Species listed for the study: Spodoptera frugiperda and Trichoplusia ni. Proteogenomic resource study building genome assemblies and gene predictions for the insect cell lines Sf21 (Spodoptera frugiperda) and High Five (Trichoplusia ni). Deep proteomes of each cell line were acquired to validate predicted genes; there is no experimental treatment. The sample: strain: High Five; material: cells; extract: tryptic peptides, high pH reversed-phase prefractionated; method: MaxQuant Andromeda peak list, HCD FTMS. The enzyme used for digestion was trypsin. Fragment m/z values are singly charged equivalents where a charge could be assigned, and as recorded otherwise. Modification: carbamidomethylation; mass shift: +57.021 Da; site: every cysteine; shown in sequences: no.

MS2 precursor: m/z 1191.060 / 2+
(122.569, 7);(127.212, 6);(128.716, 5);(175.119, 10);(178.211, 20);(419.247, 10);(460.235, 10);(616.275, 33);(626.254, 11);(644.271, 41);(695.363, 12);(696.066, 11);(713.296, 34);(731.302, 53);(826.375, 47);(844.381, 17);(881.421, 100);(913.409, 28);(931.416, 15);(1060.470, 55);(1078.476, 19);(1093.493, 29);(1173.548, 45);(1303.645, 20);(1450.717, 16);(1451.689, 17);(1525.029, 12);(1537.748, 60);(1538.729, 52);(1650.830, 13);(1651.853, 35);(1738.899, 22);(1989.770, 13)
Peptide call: FETEHSISFIPPDGEFELMR
Conf.: very strong, 98%
Lower-ranked matches: none in contention
Modified residues: none | Molecular formula: C108H157N25O34S | Share of listed intensity explained: 76% | Backbone bonds with an ion: 10 of 19 | Protein's organism: Spodoptera frugiperda | Neutral mass: 2380.105 Da
Fragment matches: 175.119 -> y1; 419.247 -> y3; 695.363 -> y5; 881.421 -> y7; 1093.493 -> y9; 1303.645 -> y11; 1450.717 -> y12; 1537.748 -> y13; 1650.830 -> y14; 644.271 -> b5; 731.302 -> b6; 844.381 -> b7; 931.416 -> b8; 1078.476 -> b9; 626.254 -> b5-H2O; 713.296 -> b6-H2O; 826.375 -> b7-H2O; 913.409 -> b8-H2O; 1060.470 -> b9-H2O; 1173.548 -> b10-H2O; 616.275 -> a5